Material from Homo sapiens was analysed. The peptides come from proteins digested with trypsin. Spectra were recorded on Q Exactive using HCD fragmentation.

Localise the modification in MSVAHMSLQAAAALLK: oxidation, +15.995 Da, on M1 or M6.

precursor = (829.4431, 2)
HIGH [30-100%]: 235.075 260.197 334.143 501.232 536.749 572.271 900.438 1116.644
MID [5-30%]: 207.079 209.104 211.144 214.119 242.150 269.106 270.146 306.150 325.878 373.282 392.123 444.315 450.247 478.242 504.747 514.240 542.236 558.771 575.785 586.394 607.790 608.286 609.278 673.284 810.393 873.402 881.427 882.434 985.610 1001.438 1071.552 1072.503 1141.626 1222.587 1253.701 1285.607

The site turns out to be M1: M[Oxidation]SVAHMSLQAAAALLK. The assignment to M1 agrees with b2 at 235.075, b3 at 334.143 and y11 at 1116.644, while the assignment to M6 does not.

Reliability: 99%
Identified fragments:
536.749  b10(2+)
260.197  y2
501.232  b9(2+)
572.271  b11(2+)
334.143  b3
235.075  b2
1116.644  y11
209.104  internal AH
373.282  y3
608.286  b12(2+)+i
444.315  y4
542.236  b5
985.610  y10
873.402  b8
1072.503  b10
478.242  b5-CH4SO
1285.607  b13
1001.438  b9
1253.701  y12
607.790  b12(2+)
673.284  b6
586.394  y6
269.106  internal HM
306.150  a3
242.150  internal LQ
270.146  b3-CH4SO
214.119  internal AAA
207.079  a2